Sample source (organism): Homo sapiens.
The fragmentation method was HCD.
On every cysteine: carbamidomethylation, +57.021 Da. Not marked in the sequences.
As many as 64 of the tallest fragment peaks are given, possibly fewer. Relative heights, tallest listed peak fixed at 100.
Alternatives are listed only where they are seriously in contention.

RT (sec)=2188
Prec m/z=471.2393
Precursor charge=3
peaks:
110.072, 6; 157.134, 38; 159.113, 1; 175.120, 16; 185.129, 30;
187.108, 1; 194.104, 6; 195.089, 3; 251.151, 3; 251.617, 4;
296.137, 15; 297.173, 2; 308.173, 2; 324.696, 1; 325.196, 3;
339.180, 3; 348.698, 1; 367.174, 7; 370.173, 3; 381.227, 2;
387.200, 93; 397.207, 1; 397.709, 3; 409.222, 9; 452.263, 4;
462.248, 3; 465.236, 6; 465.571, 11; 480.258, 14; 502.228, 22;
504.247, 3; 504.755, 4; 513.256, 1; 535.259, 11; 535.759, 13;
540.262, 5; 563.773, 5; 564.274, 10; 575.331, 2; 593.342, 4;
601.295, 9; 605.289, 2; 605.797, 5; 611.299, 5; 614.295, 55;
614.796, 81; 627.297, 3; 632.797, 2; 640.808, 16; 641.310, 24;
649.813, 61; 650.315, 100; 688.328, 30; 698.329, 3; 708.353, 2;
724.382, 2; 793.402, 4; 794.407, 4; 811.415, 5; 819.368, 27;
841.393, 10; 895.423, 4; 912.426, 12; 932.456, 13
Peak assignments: 110.07: imm(H) | 157.13: a2 | 159.11: SV-CO internal | 175.12: y1 | 185.13: b2 | 187.11: SV internal | 194.10: y3^2 | 195.09: GH internal | 251.15: HL internal | 251.62: y4^2 | 296.14: TGH internal | 297.17: b6^2 | 308.17: GHL internal | 367.17: ATGH internal | 370.17: y3-NH3 | 387.20: y3 | 397.21: b8-H2O^2 | 409.22: TGHL internal | 452.26: a5 | 462.25: b5-H2O | 465.24: parent-H2O^3 | 480.26: b5 | 502.23: y4 | 513.26: b10^2 | 535.26: y9^2 | 535.76: y9^2 iso1 | 563.77: y10^2 | 575.33: b6-H2O | 593.34: b6 | 601.30: y5 | 605.29: y11-H2O^2 | 614.30: y11^2 | 614.80: y11^2 iso1 | 640.81: y12-H2O^2 | 641.31: y12-H2O^2 iso1 | 649.81: y12^2 | 688.33: y6 | 724.38: b7 | 793.40: b8-H2O | 811.42: b8 | 819.37: y7 | 932.46: y8
Likeliest peptide: IATGHLMSVDPDR (confidence 99%)
Formula: C59H98N18O20S | Precursor mass error: +2.5 ppm | Bond coverage: 11 of 12 | From protein: Pre-rRNA-processing protein TSR1 homolog (TSR1, Q2NL82) | Residues: 679-691 | Taxon: Homo sapiens | Order not fixed by the main ion series: P11-D12